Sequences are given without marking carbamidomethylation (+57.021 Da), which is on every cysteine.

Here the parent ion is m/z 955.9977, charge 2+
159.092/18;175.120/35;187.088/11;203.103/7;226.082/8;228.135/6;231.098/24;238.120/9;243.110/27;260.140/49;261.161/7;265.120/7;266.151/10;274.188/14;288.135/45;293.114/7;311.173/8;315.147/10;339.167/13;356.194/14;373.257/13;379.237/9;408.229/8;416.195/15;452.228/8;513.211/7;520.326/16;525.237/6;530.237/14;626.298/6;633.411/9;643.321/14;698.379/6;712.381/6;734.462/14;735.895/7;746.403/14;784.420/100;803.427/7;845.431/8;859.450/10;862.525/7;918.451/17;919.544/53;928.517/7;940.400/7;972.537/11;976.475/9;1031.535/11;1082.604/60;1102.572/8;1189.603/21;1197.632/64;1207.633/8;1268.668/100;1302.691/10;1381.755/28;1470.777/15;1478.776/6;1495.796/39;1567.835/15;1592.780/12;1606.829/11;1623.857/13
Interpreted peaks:
- 175.120: y1 +R
- 274.188: y2 +V
- 373.257: y3 +V
- 520.326: y4 +F
- 633.411: y5 +L
- 734.462: y6 +T
- 862.525: y7 +Q
- 919.544: y8 +G
- 1082.604: y9 +Y
- 1197.632: y10 +D
- 1268.668: y11 +A
- 1381.755: y12 +L
- 1495.796: y13 +N
- 1623.857: y14 +Q
- 288.135: b2 +TW
- 416.195: b3 +Q
- 530.237: b4 +N
- 643.321: b5 +L
- 1478.776: y13-NH3
- 1606.829: y14-NH3
- 803.427: y14-H2O^2+
- 513.211: b4-NH3
- 626.298: b5-NH3
- 260.140: a2
- 228.135: internal-NL
- 243.110: internal-QN
- 261.161: internal-LF
- 315.147: internal-WQ
- 356.194: internal-QNL
- 159.092: imm W
Sequences that fit:
  TWQNLADYGQTLFVVR, confident
Formula: C88H131N23O25; Calculated monoisotopic mass: 1909.9686 Da; Share of listed intensity explained: 62%; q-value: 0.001; Order taken from the database: T1-W2

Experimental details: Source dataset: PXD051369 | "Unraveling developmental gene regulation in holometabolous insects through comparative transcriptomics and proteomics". Sample origin: Bombyx mori. Conditions of this sample: material: whole animal; time: pupa, day 3 post-pupation; stage: pupa. The enzyme used for digestion was trypsin. The instrument was Orbitrap Exploris 480, and the fragmentation method was HCD.